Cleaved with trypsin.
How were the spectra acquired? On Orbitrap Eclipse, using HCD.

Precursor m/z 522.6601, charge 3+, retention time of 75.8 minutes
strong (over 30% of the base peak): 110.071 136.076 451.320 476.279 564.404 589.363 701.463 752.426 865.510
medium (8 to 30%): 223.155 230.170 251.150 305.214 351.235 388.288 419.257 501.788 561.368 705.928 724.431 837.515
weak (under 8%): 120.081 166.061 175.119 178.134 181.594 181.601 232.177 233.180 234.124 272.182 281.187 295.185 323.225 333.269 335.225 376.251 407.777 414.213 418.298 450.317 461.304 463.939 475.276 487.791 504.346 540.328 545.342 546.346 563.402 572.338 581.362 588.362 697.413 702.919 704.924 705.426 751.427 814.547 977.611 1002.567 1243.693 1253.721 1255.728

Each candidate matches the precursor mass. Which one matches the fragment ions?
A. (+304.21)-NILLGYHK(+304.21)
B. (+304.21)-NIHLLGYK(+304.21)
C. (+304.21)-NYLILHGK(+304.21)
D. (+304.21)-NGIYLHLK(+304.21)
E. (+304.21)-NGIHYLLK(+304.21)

Answer: D, (+304.21)-NGIYLHLK(+304.21). Compare the matched b and y ions: 2 for A, 2 for B, 2 for C, 14 for D and 8 for E.

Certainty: confident
Peak assignments:
y1	451.320
y2	564.404
y3	701.463
y3^2	351.235
y4	814.547
y4^2	407.777
y5	977.611
b1	419.257
b2	476.279
b3	589.363
b4	752.426
b5	865.510
b6	1002.567
b6^2	501.788
b3-NH3	572.338
a3	561.368
a4	724.431
a5	837.515
int. LH-CO	223.155
int. LH	251.150
int. YLH	414.213
Imm-H	110.071
Imm-Y	136.076
intact tag	305.214